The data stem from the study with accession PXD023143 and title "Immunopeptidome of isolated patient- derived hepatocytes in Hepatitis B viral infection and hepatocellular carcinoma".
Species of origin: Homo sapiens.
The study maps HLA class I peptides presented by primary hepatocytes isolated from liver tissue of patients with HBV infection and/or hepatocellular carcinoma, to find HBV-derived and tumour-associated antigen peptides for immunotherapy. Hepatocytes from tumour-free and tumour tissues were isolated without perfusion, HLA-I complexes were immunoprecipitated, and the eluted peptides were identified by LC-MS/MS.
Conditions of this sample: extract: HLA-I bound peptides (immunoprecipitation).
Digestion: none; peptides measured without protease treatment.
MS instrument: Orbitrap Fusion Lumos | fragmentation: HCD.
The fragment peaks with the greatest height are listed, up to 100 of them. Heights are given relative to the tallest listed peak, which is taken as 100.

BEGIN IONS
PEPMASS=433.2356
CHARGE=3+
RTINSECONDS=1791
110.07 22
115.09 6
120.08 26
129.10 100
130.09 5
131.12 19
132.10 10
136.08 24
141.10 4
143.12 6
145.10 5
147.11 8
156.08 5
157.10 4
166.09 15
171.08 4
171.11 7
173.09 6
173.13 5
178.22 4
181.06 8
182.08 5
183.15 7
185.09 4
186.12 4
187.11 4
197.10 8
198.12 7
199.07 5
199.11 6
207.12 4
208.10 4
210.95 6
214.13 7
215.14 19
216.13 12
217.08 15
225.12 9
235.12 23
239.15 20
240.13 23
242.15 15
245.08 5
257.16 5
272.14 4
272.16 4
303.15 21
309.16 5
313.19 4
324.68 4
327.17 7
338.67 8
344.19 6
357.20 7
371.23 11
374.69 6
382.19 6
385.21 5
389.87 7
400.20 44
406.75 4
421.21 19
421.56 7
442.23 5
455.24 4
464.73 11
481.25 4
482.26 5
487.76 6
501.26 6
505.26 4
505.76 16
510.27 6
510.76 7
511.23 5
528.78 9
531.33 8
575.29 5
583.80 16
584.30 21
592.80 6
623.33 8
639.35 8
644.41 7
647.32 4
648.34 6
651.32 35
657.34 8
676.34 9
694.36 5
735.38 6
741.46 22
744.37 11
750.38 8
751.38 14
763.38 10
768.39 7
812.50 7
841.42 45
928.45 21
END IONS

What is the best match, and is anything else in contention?
LQKSPSKEPHF 99%

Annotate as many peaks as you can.
mz,ion
166.09,y1
303.15,y2
400.20,y3
657.34,y5
744.37,y6
841.42,y7
421.21,y7^2
928.45,y8
464.73,y8^2
528.78,y9^2
592.80,y10^2
242.15,b2
382.19,y3-H2O
511.23,y4-H2O
583.80,y10-H2O^2
584.30,y10-NH3^2
225.12,b2-NH3
313.19,int KSP
344.19,int QKS
442.23,int PSKE
676.34,int PSKEPH
110.07,immonium H
120.08,immonium F
Looks chimeric with: SKTAVAPIERVK (3+), giving y1 147.11, b2 216.13, y4 531.33, y5 644.41, y6 741.46, y7 812.50